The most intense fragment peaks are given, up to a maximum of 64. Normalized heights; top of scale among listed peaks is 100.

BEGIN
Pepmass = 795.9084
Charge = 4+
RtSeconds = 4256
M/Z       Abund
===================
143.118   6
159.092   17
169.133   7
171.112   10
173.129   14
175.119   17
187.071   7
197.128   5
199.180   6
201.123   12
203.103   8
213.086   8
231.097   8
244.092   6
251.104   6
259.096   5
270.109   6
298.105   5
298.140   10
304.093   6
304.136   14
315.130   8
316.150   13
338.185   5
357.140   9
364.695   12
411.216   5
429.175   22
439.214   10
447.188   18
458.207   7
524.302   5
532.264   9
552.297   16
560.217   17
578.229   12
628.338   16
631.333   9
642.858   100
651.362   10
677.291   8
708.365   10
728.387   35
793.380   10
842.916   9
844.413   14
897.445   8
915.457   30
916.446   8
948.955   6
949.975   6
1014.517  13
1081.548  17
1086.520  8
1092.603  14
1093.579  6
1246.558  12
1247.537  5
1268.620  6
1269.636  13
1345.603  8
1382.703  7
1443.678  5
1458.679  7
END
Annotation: a2 (143.118) | b2 (171.112) | y1 (175.119) | a4 (411.216) | b4 (439.214) | a5 (524.302) | b5 (552.297) | y11++ (642.858) | b6 (651.362) | b14++ (793.380) | b15++ (842.916) | b17++ (948.955) | y9-NH3 (1014.517) | y19++ (1093.579) | y12-NH3 (1382.703) | b12 (1443.678)
Peptide call: VAMHLVC(cam)PSRYEAAVPDPREPGEFALLR [90%]
Mods: carbamidomethylation on C7; Chemical formula: C141H222N40O40S2; Cleavages seen: 10 of 27; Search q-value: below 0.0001; Species: Bos taurus

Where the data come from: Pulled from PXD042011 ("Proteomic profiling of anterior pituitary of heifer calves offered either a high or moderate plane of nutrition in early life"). Organism: Bos taurus. Sample conditions: material: anterior pituitary; time: 21 weeks of age. Proteins were digested with trypsin. MS/MS on Q Exactive HF, fragmentation by HCD.